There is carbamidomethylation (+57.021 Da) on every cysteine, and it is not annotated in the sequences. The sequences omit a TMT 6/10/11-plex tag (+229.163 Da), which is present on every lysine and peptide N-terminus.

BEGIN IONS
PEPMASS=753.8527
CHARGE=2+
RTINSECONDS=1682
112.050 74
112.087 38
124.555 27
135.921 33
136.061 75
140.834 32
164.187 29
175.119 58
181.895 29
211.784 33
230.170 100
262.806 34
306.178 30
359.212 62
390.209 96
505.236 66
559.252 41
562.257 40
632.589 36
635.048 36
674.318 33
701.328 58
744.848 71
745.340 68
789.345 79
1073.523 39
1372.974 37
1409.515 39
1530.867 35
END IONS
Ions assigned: 175.119 -> y1+ +R, 390.209 -> y3+ +QS, 505.236 -> y4+ +D, 359.212 -> b1+ +E, 674.318 -> b4+ +GEE, 789.345 -> b5+ +D, 559.252 -> b8++ +GRD, 701.328 -> y6-NH3+, 744.848 -> precursor-H2O++, 745.340 -> precursor-NH3++, 112.087 -> imm R-NH3, 230.170 -> tag ion
Rank 1: EGEEDGRDQSR
Confidence: firm
Chemical formula: C55[13C]4H96N19[15N]O26; Calculated monoisotopic mass: 1505.6909 Da; Precursor mass error: -0.0 ppm; Bond coverage: 6 of 10; From protein: Metastasis-associated protein MTA1 (MTA1, Q13330); Location: 183-193; Taxon: Homo sapiens; Neutral mass: 1505.691 Da; Order taken from the database: G2-E4, G6-R7, Q9-S10

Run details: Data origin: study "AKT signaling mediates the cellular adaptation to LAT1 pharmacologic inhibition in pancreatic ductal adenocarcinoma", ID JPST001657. The sample was prepared from Homo sapiens. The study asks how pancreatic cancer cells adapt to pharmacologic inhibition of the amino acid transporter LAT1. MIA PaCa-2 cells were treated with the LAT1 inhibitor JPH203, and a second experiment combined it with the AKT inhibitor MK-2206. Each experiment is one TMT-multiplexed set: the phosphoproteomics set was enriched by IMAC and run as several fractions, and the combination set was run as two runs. Recorded for this sample: strain: MIA PaCa-2; material: cells. Protease: trypsin. Instrument: Q Exactive.